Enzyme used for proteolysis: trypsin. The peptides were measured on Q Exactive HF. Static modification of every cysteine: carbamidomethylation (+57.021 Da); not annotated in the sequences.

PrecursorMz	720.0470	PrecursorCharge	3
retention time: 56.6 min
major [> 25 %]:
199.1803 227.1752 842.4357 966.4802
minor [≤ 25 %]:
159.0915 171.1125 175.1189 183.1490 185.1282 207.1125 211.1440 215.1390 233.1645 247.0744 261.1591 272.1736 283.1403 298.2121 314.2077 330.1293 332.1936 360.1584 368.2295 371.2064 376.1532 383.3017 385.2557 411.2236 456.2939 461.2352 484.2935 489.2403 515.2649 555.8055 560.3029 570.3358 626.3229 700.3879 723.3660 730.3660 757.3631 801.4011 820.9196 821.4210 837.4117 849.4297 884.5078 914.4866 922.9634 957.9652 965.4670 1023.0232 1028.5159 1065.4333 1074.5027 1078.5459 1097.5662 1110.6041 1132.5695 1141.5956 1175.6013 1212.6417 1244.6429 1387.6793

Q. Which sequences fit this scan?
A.
#1 IISFGPRPN[Deamidated]NFLACNAPIR (0.90)
#2 IISFGPRPNN[Deamidated]FLACNAPIR (0.05)
The doubt is over which residue is modified.

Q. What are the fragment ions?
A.
y17(2+): 966.4802
a2: 199.1803
b2: 227.1752
y7: 801.4011
y1: 175.1189
y10: 1175.6013
y15(2+): 849.4297
y6: 730.3660
y18(2+): 1023.0232
y16(2+): 922.9634
FL-CO internal: 233.1645
y17-NH3(2+): 957.9652
LA internal: 185.1282
PI-CO internal: 183.1490
y8: 914.4866
PI internal: 211.1440
y3-NH3: 368.2295
b3: 314.2077
y3: 385.2557
y14(2+) isotope: 821.4210
NAP internal: 283.1403
y5: 570.3358
y14(2+): 820.9196
y4: 456.2939
b11: 1244.6429
FL internal: 261.1591
b10: 1097.5662
y12: 1387.6793